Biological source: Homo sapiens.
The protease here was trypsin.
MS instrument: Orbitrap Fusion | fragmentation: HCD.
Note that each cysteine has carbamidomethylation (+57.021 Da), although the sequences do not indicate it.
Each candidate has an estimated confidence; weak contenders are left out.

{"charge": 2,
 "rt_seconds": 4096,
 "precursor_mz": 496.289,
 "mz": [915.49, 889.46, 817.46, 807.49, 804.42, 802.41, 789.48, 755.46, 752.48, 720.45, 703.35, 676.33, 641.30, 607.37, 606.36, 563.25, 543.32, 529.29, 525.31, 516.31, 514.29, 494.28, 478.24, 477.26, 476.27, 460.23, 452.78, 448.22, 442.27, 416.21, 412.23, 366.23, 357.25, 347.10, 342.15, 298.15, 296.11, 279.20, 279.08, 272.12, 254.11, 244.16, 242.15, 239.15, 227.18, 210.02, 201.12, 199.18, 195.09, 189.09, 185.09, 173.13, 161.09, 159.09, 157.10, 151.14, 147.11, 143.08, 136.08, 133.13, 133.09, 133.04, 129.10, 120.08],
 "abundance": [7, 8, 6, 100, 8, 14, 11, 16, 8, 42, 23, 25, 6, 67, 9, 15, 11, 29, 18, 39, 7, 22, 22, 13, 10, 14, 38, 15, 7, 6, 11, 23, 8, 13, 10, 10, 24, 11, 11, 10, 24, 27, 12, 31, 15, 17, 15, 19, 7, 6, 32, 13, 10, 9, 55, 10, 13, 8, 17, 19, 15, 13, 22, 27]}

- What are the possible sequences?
  SPSLLQSGAK(+4)
Posterior probability: 99%
Other possibilities: none close

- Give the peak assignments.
  151.14 is y1, 279.20 is y3, 366.23 is y4, 494.28 is y5, 607.37 is y6, 720.45 is y7, 807.49 is y8, 452.78 is y9^2, 185.09 is b2, 272.12 is b3, 133.13 is y1-H2O, 476.27 is y5-H2O, 477.26 is y5-NH3, 789.48 is y8-H2O, 254.11 is b3-H2O, 157.10 is a2, 442.27 is internal SLLQ